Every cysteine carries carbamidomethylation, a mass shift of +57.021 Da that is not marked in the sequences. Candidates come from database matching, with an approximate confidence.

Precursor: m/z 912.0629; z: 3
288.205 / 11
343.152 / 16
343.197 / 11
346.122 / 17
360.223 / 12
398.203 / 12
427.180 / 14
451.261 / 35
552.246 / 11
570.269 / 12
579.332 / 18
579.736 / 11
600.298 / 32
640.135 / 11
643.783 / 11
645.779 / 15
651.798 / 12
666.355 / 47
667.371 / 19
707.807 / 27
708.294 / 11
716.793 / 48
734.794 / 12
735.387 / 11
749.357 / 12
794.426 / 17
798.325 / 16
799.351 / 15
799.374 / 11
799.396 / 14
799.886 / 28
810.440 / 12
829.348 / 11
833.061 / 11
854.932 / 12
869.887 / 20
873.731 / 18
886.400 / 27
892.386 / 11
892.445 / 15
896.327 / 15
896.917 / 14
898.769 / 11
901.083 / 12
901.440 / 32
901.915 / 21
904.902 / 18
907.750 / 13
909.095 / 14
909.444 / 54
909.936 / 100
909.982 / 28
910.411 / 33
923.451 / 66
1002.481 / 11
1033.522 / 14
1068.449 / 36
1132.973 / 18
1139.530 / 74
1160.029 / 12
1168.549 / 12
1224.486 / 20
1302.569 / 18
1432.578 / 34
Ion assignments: 288.205 [y2] | 343.197 [b4] | 346.122 [int SEE] | 451.261 [y3] | 570.269 [y9²⁺] | 579.332 [y4] | 600.298 [b6] | 651.798 [y10²⁺] | 666.355 [y5] | 707.807 [y11-NH3²⁺] | 794.426 [y6] | 886.400 [b10] | 923.451 [y7] | 1139.530 [y9] | 1432.578 [b15]
Peptide call: AASLQEGGGDSDSQEYSEEQSQYLR
Posterior probability: 0.90
Other contenders: none in contention
Molecular formula: C111H168N32O49
Theoretical neutral mass: 2733.1638 Da
Precursor error: +1.1 ppm
Matched intensity: 32%
Bond coverage: 11 of 24
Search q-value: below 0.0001
Measured neutral mass: 2733.167 Da

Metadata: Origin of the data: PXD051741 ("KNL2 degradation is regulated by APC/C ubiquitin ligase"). The biological material was derived from Arabidopsis thaliana. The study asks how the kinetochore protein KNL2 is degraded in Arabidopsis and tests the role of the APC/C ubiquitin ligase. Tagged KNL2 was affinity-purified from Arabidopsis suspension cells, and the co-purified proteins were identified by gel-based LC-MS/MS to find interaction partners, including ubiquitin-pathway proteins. The sample: extract: IgG bead affinity purification, in-gel tryptic digest. Proteins were cut into peptides with trypsin. Spectra were acquired on maXis.